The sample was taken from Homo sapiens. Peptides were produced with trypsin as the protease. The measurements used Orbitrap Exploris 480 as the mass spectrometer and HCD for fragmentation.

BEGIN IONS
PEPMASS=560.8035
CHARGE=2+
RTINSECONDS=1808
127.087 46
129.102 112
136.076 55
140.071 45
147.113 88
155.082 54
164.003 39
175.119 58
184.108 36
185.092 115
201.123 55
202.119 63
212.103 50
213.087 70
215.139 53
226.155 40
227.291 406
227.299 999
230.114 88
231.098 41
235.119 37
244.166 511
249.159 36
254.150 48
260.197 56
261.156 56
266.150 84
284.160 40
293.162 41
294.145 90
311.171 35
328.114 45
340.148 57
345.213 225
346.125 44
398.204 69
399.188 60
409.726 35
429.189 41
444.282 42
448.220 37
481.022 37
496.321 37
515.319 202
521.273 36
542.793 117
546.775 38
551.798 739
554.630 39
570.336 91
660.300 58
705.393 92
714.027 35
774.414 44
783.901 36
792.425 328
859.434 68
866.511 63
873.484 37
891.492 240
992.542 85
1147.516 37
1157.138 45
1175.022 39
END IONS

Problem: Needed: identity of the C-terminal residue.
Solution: Lysine, i.e. K.

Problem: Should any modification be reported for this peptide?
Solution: Yes. The peptide carries the following: oxidation to kynurenine on W5.

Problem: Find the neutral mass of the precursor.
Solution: By the relation M = (m/z − 1.00728) × 2, M is 1119.592 Da.

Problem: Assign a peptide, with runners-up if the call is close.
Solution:
1. QTVSW(+3.99)AVTPK (0.90)

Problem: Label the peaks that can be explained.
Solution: {"129.102": "y(1)-H2O", "147.113": "y(1)", "201.123": "internal TV", "202.119": "a(2)", "212.103": "b(2)-H2O", "213.087": "b(2)-NH3", "226.155": "y(2)-H2O", "230.114": "b(2)", "244.166": "y(2)", "249.159": "y(5)-H2O^2+", "311.171": "b(3)-H2O", "345.213": "y(3)", "398.204": "b(4)-H2O", "399.188": "b(4)-NH3", "444.282": "y(4)", "448.220": "internal VSW(+3.99)A", "515.319": "y(5)", "551.798": "parent-H2O^2+", "660.300": "b(6)-NH3", "705.393": "y(6)", "774.414": "y(7)-H2O", "792.425": "y(7)", "859.434": "b(8)-H2O", "873.484": "y(8)-H2O", "891.492": "y(8)", "992.542": "y(9)"}